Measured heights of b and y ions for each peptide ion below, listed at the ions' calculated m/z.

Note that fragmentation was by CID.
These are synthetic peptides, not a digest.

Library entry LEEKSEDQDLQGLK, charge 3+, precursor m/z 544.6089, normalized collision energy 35
159.113/0.01 = y3++
223.142/0.01 = y4++
243.134/0.12 = b2
250.639/0.01 = b4++
260.197/0.01 = y2
279.684/0.01 = y5++
294.155/0.01 = b5++
317.218/0.03 = y3
337.198/0.01 = y6++
372.177/0.01 = b3
401.227/0.01 = y7++
416.190/0.05 = b7++
445.277/0.05 = y4
458.740/0.02 = y8++
480.219/0.08 = b8++
500.271/0.03 = b4
523.262/0.06 = y9++
558.361/0.06 = y5
566.778/0.01 = y10++
587.304/0.01 = b5
594.275/0.02 = b10++
630.825/0.08 = y11++
658.304/0.02 = b11++
673.388/0.12 = y6
686.815/0.26 = b12++
695.346/1.00 = y12++
716.346/0.07 = b6
743.357/0.06 = b13++
759.868/0.31 = y13++
801.446/0.05 = y7
831.373/0.02 = b7
916.473/0.01 = y8
959.432/0.02 = b8
1045.516/0.01 = y9
1074.459/0.01 = b9
1132.548/0.01 = y10
1187.543/0.01 = b10
1372.623/0.01 = b12

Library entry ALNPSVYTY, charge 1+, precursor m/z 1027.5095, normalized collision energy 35
299.171/0.01 = b3
396.224/0.01 = b4
446.192/0.02 = y3
483.256/0.03 = b5
545.261/0.01 = y4
582.325/0.56 = b6
632.293/0.08 = y5
729.345/1.00 = y6
745.388/0.49 = b7
843.388/0.25 = y7
846.436/0.63 = b8
956.472/0.01 = y8

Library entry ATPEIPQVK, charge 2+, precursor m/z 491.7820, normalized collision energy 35
147.113/0.01 = y1
173.092/0.01 = b2
236.150/0.01 = y4++
246.181/0.01 = y2
270.145/0.01 = b3
357.213/0.01 = y6++
374.240/0.01 = y3
399.187/0.01 = b4
405.740/1.00 = y7++
456.263/0.01 = y8++
471.293/0.03 = y4
512.271/0.02 = b5
584.377/0.01 = y5
609.324/0.01 = b6
713.419/0.01 = y6
737.383/0.01 = b7
810.472/0.06 = y7
836.451/0.01 = b8

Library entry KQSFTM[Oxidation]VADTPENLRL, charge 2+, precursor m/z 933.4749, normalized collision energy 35
288.203/0.02 = y2
344.193/0.01 = b3
401.287/0.03 = y3
455.229/0.01 = b8++
479.254/0.01 = y8++
491.261/0.02 = b4
515.330/0.09 = y4
563.266/0.01 = b10++
564.306/0.02 = y10++
592.309/0.03 = b5
644.373/0.02 = y5
676.314/0.02 = b12++
688.348/0.02 = y12++
733.335/0.01 = b13++
739.344/0.03 = b6
741.425/0.41 = y6
761.882/0.01 = y13++
805.398/0.02 = y14++
838.413/0.08 = b7
842.473/1.00 = y7
867.928/0.34 = b15++
869.427/0.17 = y15++
909.450/0.07 = b8
957.500/0.19 = y8
1024.477/0.56 = b9
1028.537/0.34 = y9
1125.525/0.10 = b10
1127.605/0.17 = y10
1274.641/0.05 = y11
1351.620/0.04 = b12
1375.689/0.07 = y12
1465.663/0.01 = b13
1522.757/0.04 = y13
1578.747/0.01 = b14
1609.789/0.14 = y14
1737.848/0.02 = y15

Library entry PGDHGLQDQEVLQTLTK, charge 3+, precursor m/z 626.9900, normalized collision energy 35
181.126/0.01 = y3++
204.087/0.01 = b4++
248.160/0.07 = y2
270.108/0.01 = b3
289.140/0.01 = b6++
295.679/0.01 = y5++
352.221/0.02 = y6++
353.169/0.10 = b7++
361.245/0.04 = y3
401.755/0.08 = y7++
407.167/0.04 = b4
410.683/0.46 = b8++
462.292/0.16 = y4
464.189/0.03 = b5
474.712/0.26 = b9++
530.306/0.27 = y9++
539.233/1.00 = b10++
577.273/0.09 = b6
587.819/0.02 = y10++
588.768/0.80 = b11++
590.351/0.34 = y5
645.310/0.06 = b12++
651.849/0.03 = y11++
703.435/0.69 = y6
705.331/0.17 = b7
708.391/0.01 = y12++
709.339/0.11 = b13++
759.863/0.07 = b14++
802.503/0.54 = y7
805.431/0.01 = y14++
816.405/0.10 = b15++
820.358/0.17 = b8
866.929/0.08 = b16++
891.455/0.02 = y16++
931.546/0.23 = y8
948.417/0.05 = b9
1059.604/0.08 = y9
1077.460/0.06 = b10
1174.631/0.03 = y10
1176.528/0.03 = b11
1289.612/0.01 = b12
1417.671/0.01 = b13
1472.796/0.01 = y13

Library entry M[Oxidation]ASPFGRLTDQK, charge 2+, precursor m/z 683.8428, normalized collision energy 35
219.080/0.07 = b2
275.171/0.29 = y2
306.112/0.05 = b3
382.181/0.01 = b7++
390.198/0.04 = y3
403.165/0.01 = b4
409.230/0.01 = y7++
491.246/0.03 = y4
531.291/0.12 = y9++
546.761/0.02 = b10++
550.233/0.01 = b5
574.807/0.15 = y10++
604.330/0.02 = y5
610.325/0.05 = y11++
610.790/0.05 = b11++
760.431/0.01 = y6
763.356/0.03 = b7
817.453/0.05 = y7
876.440/0.06 = b8
964.521/0.02 = y8
977.487/0.07 = b9
1061.574/0.24 = y9
1092.514/1.00 = b10
1148.606/0.05 = y10
1219.643/0.01 = y11
1220.573/0.09 = b11

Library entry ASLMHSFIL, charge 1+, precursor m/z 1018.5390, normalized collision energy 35
392.254/0.01 = y3
403.201/0.01 = b4
479.286/0.01 = y4
540.260/0.10 = b5
616.345/0.10 = y5
627.292/0.14 = b6
747.386/0.04 = y6
774.360/0.34 = b7
860.470/0.02 = y7
887.444/1.00 = b8
947.502/0.01 = y8

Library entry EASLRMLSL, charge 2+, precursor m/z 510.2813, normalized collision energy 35
201.087/0.15 = b2
219.134/1.00 = y2
279.156/0.01 = b5++
288.119/0.02 = b3
310.183/0.01 = y5++
332.218/0.08 = y3
344.676/0.01 = b6++
401.203/0.09 = b4
401.218/0.09 = b7++
410.241/0.09 = y7++
444.734/0.30 = b8++
463.258/0.12 = y4
557.304/0.06 = b5
619.360/0.21 = y5
688.345/0.05 = b6
732.444/0.05 = y6
801.429/0.54 = b7
819.476/0.18 = y7
888.461/0.12 = b8
890.513/0.01 = y8

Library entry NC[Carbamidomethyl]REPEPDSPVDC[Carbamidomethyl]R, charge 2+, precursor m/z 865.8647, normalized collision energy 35
275.081/0.01 = b2
335.150/0.53 = y2
424.682/0.01 = y7++
431.182/0.05 = b3
442.190/0.01 = b7++
450.177/0.01 = y3
537.730/0.01 = y9++
543.219/0.03 = b9++
549.245/0.01 = y4
560.225/0.11 = b4
586.256/0.01 = y10++
591.746/0.01 = b10++
641.280/0.01 = b11++
646.298/0.05 = y5
698.794/0.01 = b12++
733.330/1.00 = y6
778.809/0.01 = b13++
786.320/0.26 = b6
808.843/0.04 = y13++
848.357/0.16 = y7
883.373/0.01 = b7
945.409/0.22 = y8
998.400/0.91 = b8
1074.452/0.01 = y9
1085.432/0.05 = b9
1171.505/0.17 = y10
1182.484/0.01 = b10
1281.553/0.03 = b11
1300.547/0.02 = y11
1396.580/0.53 = b12
1556.610/0.01 = b13

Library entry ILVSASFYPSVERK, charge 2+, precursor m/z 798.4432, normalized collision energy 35
227.175/0.02 = b2
303.214/0.07 = y2
326.244/0.03 = b3
413.276/0.03 = b4
432.257/0.05 = y3
484.313/0.03 = b5
513.274/0.02 = y8++
531.325/0.03 = y4
556.790/0.04 = y9++
571.345/0.01 = b6
592.309/0.08 = y10++
618.357/0.08 = y5
635.825/0.29 = y11++
685.359/0.54 = y12++
715.410/1.00 = y6
718.413/0.11 = b7
725.390/0.11 = b13++
741.901/0.24 = y13++
878.473/0.67 = y7
881.477/0.10 = b8
978.529/0.01 = b9
1025.542/0.34 = y8
1065.562/0.03 = b10
1112.573/0.57 = y9
1164.630/0.02 = b11
1183.611/0.11 = y10
1270.643/0.28 = y11
1293.672/0.02 = b12
1369.711/0.16 = y12
1449.774/0.05 = b13